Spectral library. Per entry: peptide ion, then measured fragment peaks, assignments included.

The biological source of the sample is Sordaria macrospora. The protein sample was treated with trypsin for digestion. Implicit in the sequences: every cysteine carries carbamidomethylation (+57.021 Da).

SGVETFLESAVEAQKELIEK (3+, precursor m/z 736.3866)
157.097		13,
175.119		8,
185.092		11,
199.107		30,
201.123		23,
203.102		16,
213.087		25,
215.139		9,
216.099		6,
221.129		17,
226.119		10 "b3-H2O",
229.118		30,
233.165		20,
240.134		13,
243.134		20,
244.129		77 "b3",
249.122		23,
255.145		12,
258.144		33 "y2-H2O",
261.160		14,
270.109		11,
272.172		17,
276.154		33 "y2",
298.175		17,
312.156		8 "int. VET-H2O",
327.168		6,
330.165		16 "int. VET",
341.181		14,
345.176		13 "a4",
360.154		16 "int. ETF-H2O",
362.207		9 "int. TFL",
373.171		21 "b4",
373.219		27,
378.165		12 "int. ETF",
389.237		17 "y3",
398.204		9,
431.262		14,
456.209		12 "b5-H2O",
473.238		7,
474.229		11,
486.302		12,
488.250		6,
491.250		8 "int. ETFL",
502.323		17 "y4",
543.325		55,
545.270		16,
602.286		6,
603.276		14 "b6-H2O",
613.351		6 "y5-H2O",
619.310		14,
631.362		12 "y5",
657.367		85,
703.344		6,
741.384		12,
758.413		65,
759.455		24 "y6",
760.349		11,
781.387		6,
793.930		12 "y14 2+",
794.438		39,
808.929		8,
812.443		13,
853.440		15,
857.483		7,
859.420		14,
865.435		10,
867.965		28,
882.439		11,
887.508		16 "y7",
907.428		7,
917.986		18 "y16 2+",
918.494		54,
952.504		18,
958.557		75 "y8",
971.521		11,
974.006		21 "y17-NH3 2+",
982.502		11 "y17 2+",
983.011		37,
983.526		7,
1055.531		7,
1069.573		11 "y9-H2O",
1072.569		26,
1081.559		43,
1082.545		11,
1087.596		97 "y9",
1180.620		13,
1186.665		72 "y10",
1198.630		10,
1202.612		6,
1219.632		33,
1257.677		6,
1257.710		42 "y11",
1327.663		7,
1328.689		7,
1344.725		100 "y12",
1456.797		8,
1473.773		60 "y13",
1587.857		15,
1613.833		6,
1689.844		6
How sure: 99%

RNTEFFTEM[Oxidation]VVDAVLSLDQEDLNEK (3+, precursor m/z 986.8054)
212.102		1,
213.087		1,
215.104		3 "int. VD",
219.116		4 "int. M[Oxidation]V-CO",
240.136		1,
244.093		5 "int. DQ",
247.110		2 "int. M[Oxidation]V",
258.145		6 "y2-H2O",
271.154		1 "b2",
276.154		9 "y2",
277.086		4 "int. EM[Oxidation]",
286.140		9 "int. VDA",
293.115		1,
314.172		6 "int. VVD",
346.179		1 "int. M[Oxidation]VV",
348.160		1,
355.161		2,
357.174		1 "int. LDQ",
373.174		2 "y3-NH3",
378.131		5 "int. TEM[Oxidation]",
385.206		2 "int. VVDA",
390.199		22 "y3",
429.233		1 "int. LSLD",
461.206		7 "int. M[Oxidation]VVD",
477.206		1,
488.161		3 "int. DQED",
501.241		11 "b4",
503.284		14 "y4",
504.224		2 "b8-H2O 2+",
504.296		1,
513.236		3 "b8 2+",
525.205		1 "int. FTEM[Oxidation]",
555.243		2,
556.225		1,
590.260		2,
600.304		1 "y5-H2O",
601.243		2,
618.307		17 "y5",
622.296		2,
622.787		1,
636.792		4,
648.309		19 "b5",
685.827		2 "b11 2+",
686.321		6,
688.278		3,
691.292		5,
711.338		6,
723.325		2,
734.820		1 "b12-NH3 2+",
743.836		1,
747.347		14 "y6",
767.376		2,
769.853		2 "b13-H2O 2+",
795.380		33 "b6",
801.353		5,
819.366		2,
838.372		3,
857.396		5 "y7-H2O",
858.387		13 "y7-NH3",
875.419		13 "y7",
876.402		5 "b15-NH3 2+",
896.426		22 "b7",
921.457		2,
973.412		3 "y8-NH3",
990.437		67 "y8",
1007.441		3 "b8-H2O",
1008.468		2,
1025.467		37 "b8",
1085.535		2,
1103.526		42 "y9",
1105.507		2,
1108.497		3,
1154.496		15 "b9-H2O",
1172.510		78 "b9",
1190.556		100 "y10",
1243.586		5,
1253.568		7 "b10-H2O",
1271.585		29 "b10",
1285.629		6 "y11-H2O",
1303.342		1,
1303.640		60 "y11",
1305.616		2,
1370.614		7 "b11",
1402.693		7 "y12",
1421.666		3 "b12-CH4SO",
1457.655		7,
1467.630		5 "b12-H2O",
1473.737		6 "y13",
1485.640		29 "b12",
1486.663		5,
1556.712		30 "b13",
1588.754		11 "y14",
1592.785		4,
1655.750		15 "b14",
1688.833		2,
1769.845		3
How sure: 99%

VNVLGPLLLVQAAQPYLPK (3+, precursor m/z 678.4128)
152.185		7,
155.082		15 "int. GP",
179.975		7,
183.148		8 "int. PL-CO",
186.122		8 "a2",
189.381		8,
200.102		14 "int. QA",
211.142		9 "int. PL",
214.119		85 "b2",
226.154		8 "y2-H2O",
233.129		7 "int. PY-CO",
244.166		100 "y2",
261.125		29 "int. PY",
268.164		13 "int. LGP",
271.139		12 "int. QAA",
301.792		21,
301.834		30,
313.186		50 "b3",
324.228		10 "int. PLL",
327.205		8 "int. NVL",
327.946		11,
374.206		13 "int. PYL",
381.250		22 "int. LGPL",
433.551		8,
466.337		10,
494.331		15,
617.364		91 "y5",
624.308		10,
693.424		15 "b7",
728.384		16 "y6-NH3",
806.518		16 "b8",
807.504		23,
816.448		47 "y7",
887.490		21 "y8",
888.508		14,
919.606		12 "b9",
1015.558		26 "y9",
1082.073		12,
1115.621		12,
1454.871		14
How sure: 99%

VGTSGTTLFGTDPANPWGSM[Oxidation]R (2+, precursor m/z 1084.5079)
156.813		2,
175.118		5 "y1",
179.959		2,
240.135		2 "b3-H2O",
288.118		4,
301.842		3,
311.134		2,
322.155		3 "y2",
327.165		2 "b4-H2O",
329.143		3,
330.702		2,
345.184		3,
386.167		5,
402.206		9 "y4-CH4SO",
409.188		2 "y3",
442.226		4,
466.205		21 "y4",
467.216		3,
485.234		9 "b6-H2O",
550.256		3,
564.270		3,
568.271		12,
582.284		5,
586.281		11 "b7-H2O",
600.292		13,
619.326		3,
652.287		4 "y5",
654.348		3,
668.315		4,
672.354		3,
681.350		20,
685.339		49 "y6-CH4SO",
699.367		24 "b8-H2O",
748.365		3,
749.338		65 "y6",
799.386		7 "y7-CH4SO",
802.398		3,
828.419		5,
846.423		17 "b9-H2O",
863.376		17 "y7",
932.425		3,
967.473		89 "y9-CH4SO",
981.447		3,
1031.471		100 "y9",
1032.244		2,
1082.472		5,
1119.519		6 "b12-H2O",
1137.533		5 "b12",
1146.483		22 "y10",
1183.544		6 "y11-CH4SO",
1184.537		9,
1223.557		3,
1240.568		52 "y12-CH4SO",
1247.533		13 "y11",
1287.556		5 "y12-NH3",
1304.573		54 "y12",
1387.639		42 "y13-CH4SO",
1451.636		44 "y13",
1500.706		5,
1501.709		13,
1564.698		5 "y14",
1565.732		22,
1602.756		10,
1666.743		9,
1760.802		3,
1824.794		4
How sure: 99%

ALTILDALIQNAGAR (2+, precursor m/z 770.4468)
157.133		12 "a2",
169.133		1,
175.118		6 "y1",
185.128		19 "b2",
187.144		10 "int. LT-CO",
197.128		3 "int. LT-H2O",
199.180		2 "int. IL-CO",
215.138		11 "int. LT",
227.174		2 "int. IL",
242.150		2 "int. IQ",
246.156		3 "y2",
268.165		34 "b3-H2O",
286.176		31 "b3",
298.213		1 "int. ALI",
300.154		5 "int. LDA",
303.177		7 "y3",
310.211		4 "int. LTI-H2O",
328.222		4 "int. LTI",
353.254		11,
354.240		2,
355.233		1 "int. LIQ",
371.193		3,
371.264		4 "a4",
374.215		6 "y4",
381.249		27 "b4-H2O",
383.190		2,
399.260		11 "b4",
413.237		4 "int. ILDA",
443.249		3 "int. TILD",
449.310		2,
454.227		3,
470.298		1,
471.231		2 "y5-NH3",
481.300		3,
484.273		2,
484.344		2,
488.257		16 "y5",
494.331		4 "b5-H2O",
496.276		8,
512.344		2 "b5",
514.286		2,
526.321		2,
567.314		10,
585.319		3,
591.343		1,
597.355		1,
598.302		2,
599.288		6 "y6-NH3",
609.359		5 "b6-H2O",
616.315		35 "y6",
627.365		3 "b6",
662.385		1,
677.398		1,
680.396		11 "b7-H2O",
698.407		7 "b7",
712.372		1 "y7-NH3",
729.399		56 "y7",
793.483		5 "b8-H2O",
811.483		2,
842.484		39 "y8",
896.495		1 "y9-NH3",
913.524		48 "y9",
1010.536		1 "y10-H2O",
1011.524		5 "y10-NH3",
1028.547		100 "y10",
1123.607		1,
1124.598		3 "y11-NH3",
1141.629		74 "y11",
1254.713		14 "y12",
1355.757		9 "y13"
How sure: 99%

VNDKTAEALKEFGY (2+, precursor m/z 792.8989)
120.080		18 "imm F",
129.102		100,
136.075		12 "imm Y",
169.097		9,
173.092		4 "int. TA",
182.081		29 "y1",
193.097		5,
195.113		4,
197.092		5 "b2-NH3",
201.087		5 "int. AE",
205.096		14 "int. FG",
214.118		34 "b2",
226.118		27,
230.076		9 "int. ND",
239.102		37 "y2",
240.134		6,
242.186		10 "int. LK",
244.128		39 "int. DK",
249.123		12 "int. EF-CO",
259.108		8 "int. EF-H2O",
272.123		11 "int. AEA",
277.118		8 "int. EF",
301.813		35,
312.121		4 "b3-NH3",
313.224		4 "int. ALK",
323.133		13,
329.145		37 "b3",
334.139		4 "int. EFG",
341.147		11,
358.172		14 "int. NDK",
369.143		4,
373.171		11 "int. TAEA",
385.206		4 "int. AEAL",
386.171		22 "y3",
405.210		11 "y7-H2O 2+",
422.202		12,
440.216		6 "b4-NH3",
442.267		10 "int. EALK",
444.221		5,
457.242		16 "b4",
462.233		11 "int. KEFG",
468.243		4,
486.255		14,
496.251		4,
515.214		4 "y4",
522.266		9,
540.276		9 "b5-H2O",
558.284		33 "b5",
571.305		6,
575.321		4,
589.332		10,
591.314		22 "b11-H2O 2+",
600.317		30 "b11 2+",
611.308		10 "b6-H2O",
614.348		4,
624.329		8,
625.294		7 "y5-H2O",
629.324		7 "b6",
642.342		13,
643.308		64 "y5",
646.352		5,
659.847		14,
673.847		14 "b12 2+",
686.343		11 "y12 2+",
702.359		4 "b13 2+",
711.367		9,
718.371		6,
725.379		16,
729.378		9,
743.379		29,
756.389		22 "y6",
758.369		19 "b7",
775.396		5,
789.411		5,
827.429		37 "y7",
829.404		27 "b8",
843.410		5,
846.433		4,
890.462		21,
914.482		7,
924.465		12,
942.489		62 "b9",
947.474		4,
956.471		26 "y8",
959.508		14,
968.501		4,
1018.547		4,
1027.513		50 "y9",
1070.567		11,
1082.535		4,
1110.535		10 "y10-H2O",
1111.515		4,
1128.545		62,
1133.582		7,
1181.601		16,
1190.588		4,
1199.619		16 "b11",
1256.651		32 "y11",
1371.656		17,
1566.771		11
How sure: 99%